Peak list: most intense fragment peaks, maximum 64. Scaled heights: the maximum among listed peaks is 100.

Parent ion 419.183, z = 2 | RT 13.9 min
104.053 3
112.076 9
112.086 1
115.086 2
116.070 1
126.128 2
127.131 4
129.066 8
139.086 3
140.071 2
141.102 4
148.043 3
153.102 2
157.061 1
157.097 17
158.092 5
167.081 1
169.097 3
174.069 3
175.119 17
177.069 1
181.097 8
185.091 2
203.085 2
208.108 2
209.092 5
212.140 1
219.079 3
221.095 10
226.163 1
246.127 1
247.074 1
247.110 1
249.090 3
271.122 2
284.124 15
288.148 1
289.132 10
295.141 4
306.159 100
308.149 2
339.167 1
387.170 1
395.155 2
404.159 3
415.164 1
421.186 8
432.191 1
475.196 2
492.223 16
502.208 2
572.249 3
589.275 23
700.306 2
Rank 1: M(+15.99)TPADMR [almost certain, 99%]
PTMs: oxidation on M1
Formula: C32H56N10O12S2
Intensity explained: 71%
From protein: Amidohydrolase family protein (KCV87_20860, A0AA45L359)
Protein positions: 96-102
Labelled peaks:
104.053 3 imm M
112.076 9 ?
112.086 1 imm R-NH3
115.086 2 ?
116.070 1 ?
126.128 2 ?
127.131 4 ?
129.066 8 ?
139.086 3 ?
140.071 2 ?
141.102 4 internal PA-CO
148.043 3 ?
153.102 2 ?
157.061 1 ?
157.097 17 ?
158.092 5 y1-NH3
167.081 1 ?
169.097 3 internal PA
174.069 3 ?
175.119 17 y1
177.069 1 ?
181.097 8 ?
185.091 2 b2-CH4SO
203.085 2 ?
208.108 2 ?
209.092 5 ?
212.140 1 ?
219.079 3 internal DM-CO
221.095 10 a2
226.163 1 ?
246.127 1 ?
247.074 1 internal DM
247.110 1 ?
249.090 3 b2
271.122 2 ?
284.124 15 internal PAD
288.148 1 y2-H2O
289.132 10 y2-NH3
295.141 4 y5++
306.159 100 y2
308.149 2 ?
339.167 1 ?
387.170 1 ?
395.155 2 ?
404.159 3 y3-NH3
415.164 1 internal PADM
421.186 8 y3
432.191 1 ?
475.196 2 y4-NH3
492.223 16 y4
502.208 2 ?
572.249 3 y5-NH3
589.275 23 y5
700.306 2 ?

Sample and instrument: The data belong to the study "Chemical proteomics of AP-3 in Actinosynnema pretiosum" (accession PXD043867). The sample is from Actinosynnema pretiosum. Sample details: strain: ATCC 31280; material: mycelium cell lysate; genotype: wild type; extract: photoaffinity probe pull-down, streptavidin enrichment; tmt mix: dead-YNE control probe (126) and QG-YNE AP-3 probe (127). The proteins underwent trypsin digestion. Which instrument and fragmentation? Orbitrap Fusion Lumos and HCD.